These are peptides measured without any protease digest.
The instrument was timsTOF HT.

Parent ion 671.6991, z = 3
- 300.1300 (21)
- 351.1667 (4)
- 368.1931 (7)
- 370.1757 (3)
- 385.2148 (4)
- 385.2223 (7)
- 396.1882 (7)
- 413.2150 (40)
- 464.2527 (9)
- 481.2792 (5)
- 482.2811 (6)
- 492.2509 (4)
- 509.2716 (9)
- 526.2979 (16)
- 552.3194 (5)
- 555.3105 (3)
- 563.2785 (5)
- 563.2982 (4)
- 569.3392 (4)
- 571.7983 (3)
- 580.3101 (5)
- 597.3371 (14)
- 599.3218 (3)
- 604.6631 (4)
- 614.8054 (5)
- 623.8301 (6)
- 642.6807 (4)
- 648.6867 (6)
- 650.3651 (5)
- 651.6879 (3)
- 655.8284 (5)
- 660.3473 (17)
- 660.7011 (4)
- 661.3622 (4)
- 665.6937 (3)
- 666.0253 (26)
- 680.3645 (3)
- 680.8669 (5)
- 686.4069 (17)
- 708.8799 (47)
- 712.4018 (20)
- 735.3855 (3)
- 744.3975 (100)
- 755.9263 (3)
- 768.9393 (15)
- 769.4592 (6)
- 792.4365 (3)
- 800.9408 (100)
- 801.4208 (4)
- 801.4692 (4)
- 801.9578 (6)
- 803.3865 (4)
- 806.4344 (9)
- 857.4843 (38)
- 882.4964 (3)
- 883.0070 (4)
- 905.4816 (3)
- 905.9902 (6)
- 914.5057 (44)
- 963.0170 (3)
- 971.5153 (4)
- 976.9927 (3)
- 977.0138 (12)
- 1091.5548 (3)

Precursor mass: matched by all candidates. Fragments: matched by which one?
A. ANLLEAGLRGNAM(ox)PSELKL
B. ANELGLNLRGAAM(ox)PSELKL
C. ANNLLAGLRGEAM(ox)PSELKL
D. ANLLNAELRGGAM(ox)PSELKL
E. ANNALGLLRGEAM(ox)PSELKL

Answer: C
Matched b and y ions: 5 for A, 4 for B, 14 for C, 9 for D and 8 for E.

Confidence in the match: 0.99
What each peak is: 300.1300 -> b3 | 385.2223 -> a4 | 396.1882 -> b4-NH3 | 413.2150 -> b4 | 509.2716 -> b5-NH3 | 526.2979 -> b5 | 555.3105 -> b11^2+ | 569.3392 -> a6 | 580.3101 -> b6-NH3 | 597.3371 -> b6 | 623.8301 -> y11^2+ | 650.3651 -> precursor-CH4SO^3+ | 655.8284 -> b13-NH3^2+ | 665.6937 -> precursor-H2O^3+ | 666.0253 -> precursor-NH3^3+ | 680.3645 -> y12^2+ | 680.8669 -> y12^2+ isotope | 686.4069 -> y6 | 708.8799 -> y13^2+ | 712.4018 -> y14-CH4SO^2+ | 735.3855 -> y14-H2O^2+ | 744.3975 -> y14^2+ | 768.9393 -> y15-CH4SO^2+ | 792.4365 -> y15-NH3^2+ | 800.9408 -> y15^2+ | 857.4843 -> y16^2+ | 905.9902 -> y17-NH3^2+ | 914.5057 -> y17^2+ | 963.0170 -> y18-NH3^2+ | 971.5153 -> y18^2+